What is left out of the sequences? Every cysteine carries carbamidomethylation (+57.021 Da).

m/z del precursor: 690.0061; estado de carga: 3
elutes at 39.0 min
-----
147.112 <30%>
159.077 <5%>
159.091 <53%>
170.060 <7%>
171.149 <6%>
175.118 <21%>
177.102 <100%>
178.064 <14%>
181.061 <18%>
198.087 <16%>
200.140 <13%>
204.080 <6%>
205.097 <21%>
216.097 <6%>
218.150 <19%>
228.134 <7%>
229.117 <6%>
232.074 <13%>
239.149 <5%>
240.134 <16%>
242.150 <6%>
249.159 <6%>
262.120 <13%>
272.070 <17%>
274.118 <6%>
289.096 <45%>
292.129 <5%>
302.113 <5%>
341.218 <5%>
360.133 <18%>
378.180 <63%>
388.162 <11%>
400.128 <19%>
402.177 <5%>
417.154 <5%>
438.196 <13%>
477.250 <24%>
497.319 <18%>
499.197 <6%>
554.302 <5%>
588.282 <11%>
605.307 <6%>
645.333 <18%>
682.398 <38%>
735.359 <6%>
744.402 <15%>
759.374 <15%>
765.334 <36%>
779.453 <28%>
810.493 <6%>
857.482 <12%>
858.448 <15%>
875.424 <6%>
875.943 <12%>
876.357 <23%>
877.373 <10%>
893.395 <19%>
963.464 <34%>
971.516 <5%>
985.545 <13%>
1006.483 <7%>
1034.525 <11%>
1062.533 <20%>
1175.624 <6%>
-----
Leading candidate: GFNPYRVEVIQCQVCAK (near certain)
Modified residues: only the fixed ones
Molecular formula: C90H142N26O26S2
Matched intensity: 57%
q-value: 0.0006
Protein: Zygote arrest protein 2.S (zar2.S, C0SPG1)
Taxon: Xenopus laevis
Residues the ladder does not order: G1-F2, N3-R6, V7-E8
What each peak is: 147.112 is y1, 177.102 is a2, 200.140 is y2-H2O, 204.080 is CA-CO internal, 205.097 is b2, 218.150 is y2, 228.134 is QV internal, 229.117 is VE internal, 232.074 is CA internal, 242.150 is IQ internal, 262.120 is FN internal, 289.096 is QC internal, 302.113 is b3-NH3, 341.218 is VIQ internal, 378.180 is y3, 388.162 is CQV internal, 402.177 is IQC internal, 417.154 is QCQ internal, 477.250 is y4, 588.282 is y5-NH3, 605.307 is y5, 645.333 is PYRVE internal, 735.359 is b6, 744.402 is PYRVEV internal, 765.334 is y6, 876.357 is y7-NH3, 893.395 is y7, 963.464 is b8, 1006.483 is y8, 1062.533 is b9, 1175.624 is b10

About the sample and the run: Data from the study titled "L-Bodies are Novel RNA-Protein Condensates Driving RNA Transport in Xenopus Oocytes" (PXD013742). In terms of species, the sample is from Xenopus laevis. Sample details: material: oocyte lysate, cross-linked, size-exclusion void-volume fractions; time: stage II oocyte. Proteins were proteolysed with trypsin. Acquisition instrument: Q Exactive.